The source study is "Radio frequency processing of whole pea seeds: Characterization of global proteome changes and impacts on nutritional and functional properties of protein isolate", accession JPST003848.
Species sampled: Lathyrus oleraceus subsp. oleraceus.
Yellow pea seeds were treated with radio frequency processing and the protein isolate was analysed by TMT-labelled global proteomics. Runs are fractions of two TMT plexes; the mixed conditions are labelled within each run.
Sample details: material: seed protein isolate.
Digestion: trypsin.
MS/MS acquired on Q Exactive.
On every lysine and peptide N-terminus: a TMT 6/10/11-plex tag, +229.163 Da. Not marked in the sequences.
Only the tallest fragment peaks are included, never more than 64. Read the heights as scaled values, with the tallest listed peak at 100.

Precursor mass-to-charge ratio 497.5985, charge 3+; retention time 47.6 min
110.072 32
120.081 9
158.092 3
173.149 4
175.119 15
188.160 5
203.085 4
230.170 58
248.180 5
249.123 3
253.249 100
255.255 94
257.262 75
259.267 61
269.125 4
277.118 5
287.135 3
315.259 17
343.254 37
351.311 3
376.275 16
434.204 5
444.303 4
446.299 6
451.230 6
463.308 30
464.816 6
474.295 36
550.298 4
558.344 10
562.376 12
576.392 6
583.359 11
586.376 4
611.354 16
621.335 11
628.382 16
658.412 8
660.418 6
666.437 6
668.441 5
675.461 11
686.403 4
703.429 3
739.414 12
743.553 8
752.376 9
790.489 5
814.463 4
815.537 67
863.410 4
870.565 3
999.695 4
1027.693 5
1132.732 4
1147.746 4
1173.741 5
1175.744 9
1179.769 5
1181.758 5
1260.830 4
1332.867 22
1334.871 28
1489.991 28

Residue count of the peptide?
Residues: 10.

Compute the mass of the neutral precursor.
1489.774 Da, calculated as (m/z − 1.00728) × 3.

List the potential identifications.
LMHQMAVFER (confidence 0.99)

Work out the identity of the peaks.
230.170	whole tag
343.254	b1
474.295	b2
110.072	imm. H
315.259	a1
611.354	b3
175.119	y1
739.414	b4
621.335	y5
583.359	a3
120.081	imm. F
752.376	y6
451.230	y3
446.299	a2
434.204	y3-17
550.298	y4
863.410	y7-17
287.135	y2-17
158.092	y1-17
Probably co-isolated: TLNAGQVISK, charge 3, m/z 496.98; its peaks: y1 376.275, b2 444.303, y2 463.308, b3 558.344, y3 576.392, y4 675.461, b5 686.403, b6 814.463